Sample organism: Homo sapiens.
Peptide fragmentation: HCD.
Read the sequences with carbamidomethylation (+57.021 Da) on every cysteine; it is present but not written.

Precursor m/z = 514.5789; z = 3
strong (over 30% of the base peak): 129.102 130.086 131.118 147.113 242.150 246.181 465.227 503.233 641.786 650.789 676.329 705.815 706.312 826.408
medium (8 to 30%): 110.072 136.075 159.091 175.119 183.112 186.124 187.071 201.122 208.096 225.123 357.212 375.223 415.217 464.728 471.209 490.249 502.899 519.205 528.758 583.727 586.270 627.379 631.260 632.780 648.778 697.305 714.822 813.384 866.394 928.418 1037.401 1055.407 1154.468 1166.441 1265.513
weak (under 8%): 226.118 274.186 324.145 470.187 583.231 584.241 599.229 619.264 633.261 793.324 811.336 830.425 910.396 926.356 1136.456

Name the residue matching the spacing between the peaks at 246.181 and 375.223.
Here the gap is 129.042, a match for glutamate (E) with its residue mass of 129.043.

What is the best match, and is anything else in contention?
LQEDKDHWDEVK (near certain)

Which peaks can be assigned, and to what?
706.312 (y(11)-NH3 2+), 129.102 (y(1)-H2O), 246.181 (y(2)), 147.113 (y(1)), 641.786 (y(10)-H2O 2+), 650.789 (y(10) 2+), 242.150 (b(2)), 130.086 (y(1)-NH3), 705.815 (y(11)-H2O 2+), 676.329 (y(5)), 813.384 (y(6)), 225.123 (b(2)-NH3), 357.212 (y(3)-H2O), 528.758 (y(8) 2+), 928.418 (y(7)), 490.249 (y(4)), 714.822 (y(11) 2+), 159.091 (W immonium), 375.223 (y(3)), 648.778 (b(10) 2+), 586.270 (y(9) 2+), 866.394 (b(7)), 110.072 (H immonium), 910.396 (y(7)-H2O), 324.145 (int. HW)